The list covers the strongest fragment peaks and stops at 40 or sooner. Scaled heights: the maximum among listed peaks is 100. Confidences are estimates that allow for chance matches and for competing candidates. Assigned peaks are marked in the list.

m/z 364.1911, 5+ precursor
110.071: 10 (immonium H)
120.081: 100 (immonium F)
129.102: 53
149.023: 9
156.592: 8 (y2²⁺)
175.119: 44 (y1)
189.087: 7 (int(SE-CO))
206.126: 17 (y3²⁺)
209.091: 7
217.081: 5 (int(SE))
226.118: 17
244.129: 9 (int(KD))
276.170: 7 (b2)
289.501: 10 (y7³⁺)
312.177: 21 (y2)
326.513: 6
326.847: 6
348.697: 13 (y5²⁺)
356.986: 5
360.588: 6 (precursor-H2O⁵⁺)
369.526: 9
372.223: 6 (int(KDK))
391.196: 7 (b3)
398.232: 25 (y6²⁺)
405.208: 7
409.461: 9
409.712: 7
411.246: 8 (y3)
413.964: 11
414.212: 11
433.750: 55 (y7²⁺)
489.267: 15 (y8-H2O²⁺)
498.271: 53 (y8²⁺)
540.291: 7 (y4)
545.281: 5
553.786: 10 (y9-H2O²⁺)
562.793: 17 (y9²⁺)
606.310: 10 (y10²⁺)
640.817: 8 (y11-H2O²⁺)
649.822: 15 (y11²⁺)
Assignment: FKDKSSEEAVREVHR
How sure: 99%
Next best: none
Modifications: none
Elemental formula: C77H125N25O26
Theoretical neutral mass: 1815.9228 Da
Bonds covered: 13 of 14
Source protein: Tubulin polymerization-promoting protein (TPPP, O94811)
Taxon: Homo sapiens
Precursor neutral mass: 1815.919 Da
Order taken from the database: F1-K2

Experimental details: The specimen is from Homo sapiens. The proteins were cleaved with trypsin. How were the ions fragmented? By HCD.